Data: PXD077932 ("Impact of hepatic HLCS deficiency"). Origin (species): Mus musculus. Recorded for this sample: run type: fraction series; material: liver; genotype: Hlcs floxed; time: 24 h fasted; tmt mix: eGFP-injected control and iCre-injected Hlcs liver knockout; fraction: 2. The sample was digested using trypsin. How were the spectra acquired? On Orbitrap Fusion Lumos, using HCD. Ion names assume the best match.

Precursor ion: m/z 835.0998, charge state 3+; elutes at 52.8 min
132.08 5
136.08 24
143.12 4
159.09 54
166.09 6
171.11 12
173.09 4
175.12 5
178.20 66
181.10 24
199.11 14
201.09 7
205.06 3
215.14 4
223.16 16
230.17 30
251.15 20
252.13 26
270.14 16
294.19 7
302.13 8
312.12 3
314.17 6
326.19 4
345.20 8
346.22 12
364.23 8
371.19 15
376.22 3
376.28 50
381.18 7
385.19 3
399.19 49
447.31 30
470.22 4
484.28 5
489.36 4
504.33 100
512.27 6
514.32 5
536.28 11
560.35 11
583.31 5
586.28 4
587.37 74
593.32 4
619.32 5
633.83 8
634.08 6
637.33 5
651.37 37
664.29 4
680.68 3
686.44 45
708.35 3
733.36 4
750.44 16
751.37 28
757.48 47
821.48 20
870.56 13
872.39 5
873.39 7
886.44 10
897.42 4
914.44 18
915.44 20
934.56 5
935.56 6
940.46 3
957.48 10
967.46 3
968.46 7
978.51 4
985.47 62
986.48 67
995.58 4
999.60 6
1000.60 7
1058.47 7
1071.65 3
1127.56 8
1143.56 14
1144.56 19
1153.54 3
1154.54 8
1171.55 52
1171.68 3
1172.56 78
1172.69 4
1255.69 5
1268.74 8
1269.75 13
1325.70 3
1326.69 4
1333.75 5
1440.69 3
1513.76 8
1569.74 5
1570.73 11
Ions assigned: 376.28 -> y(1) +K[TMT6plex] | 447.31 -> y(2) +A | 504.33 -> y(3) +G | 651.37 -> y(4) +M[Oxidation] | 326.19 -> y(4)++ | 750.44 -> y(5) +V | 821.48 -> y(6) +A | 934.56 -> y(7) +I | 251.15 -> b(2) +HL | 364.23 -> b(3) +L | 536.28 -> b(5) +GD | 637.33 -> b(6) +T | 751.37 -> b(7) +N | 914.44 -> b(8) +Y | 985.47 -> b(9) +A | 1171.55 -> b(10) +W | 586.28 -> b(10)++ | 1440.69 -> b(13) +PTA | 1569.74 -> b(14) +E | 587.37 -> y(4)-CH4SO | 294.19 -> y(4)-CH4SO++ | 686.44 -> y(5)-CH4SO | 757.48 -> y(6)-CH4SO | 870.56 -> y(7)-CH4SO | 999.60 -> y(8)-CH4SO | 1171.68 -> y(10)-CH4SO | 1268.74 -> y(11)-CH4SO | 346.22 -> b(3)-H2O | 619.32 -> b(6)-H2O | 733.36 -> b(7)-H2O | 897.42 -> b(8)-NH3 | 967.46 -> b(9)-H2O | 1153.54 -> b(10)-H2O | 223.16 -> a(2) | 886.44 -> a(8) | 957.48 -> a(9) | 1143.56 -> a(10) | 143.12 -> int. LG-CO | 171.11 -> int. LG | 173.09 -> int. TA | 181.10 -> int. PT-H2O | 199.11 -> int. PT | 201.09 -> int. AE | 205.06 -> int. M[Oxidation]G | 252.13 -> int. PTA-H2O | 270.14 -> int. PTA | 302.13 -> int. TAE | 314.17 -> int. AEI | 385.19 -> int. WPT | 399.19 -> int. PTAE | 512.27 -> int. PTAEI | 583.31 -> int. PTAEIA | 136.08 -> imm Y | 159.09 -> imm W | 230.17 -> cleaved tag | 915.44 -> b(8) M+1 | 935.56 -> y(7) M+1 | 986.48 -> b(9) M+1 | 1000.60 -> y(8)-CH4SO M+1 | 1144.56 -> a(10) M+1 | 1172.69 -> y(10)-CH4SO M+1 | 1269.75 -> y(11)-CH4SO M+1
Sequences that fit:
#1 HLLGDTNYAWPTAEIAVM[Oxidation]GAK[TMT6plex], very strong
Theoretical neutral mass: 2502.2780 Da; Precursor mass error: -0.2 ppm; Intensity explained: 77%; Protein match: Propionyl-CoA carboxylase beta chain, mitochondrial (Pccb, Q99MN9); Location: 448-468; Taxon: Mus musculus; Neutral mass: 2502.278 Da; Residues whose order the peaks leave open: H1-L2, G4-D5, P11-A13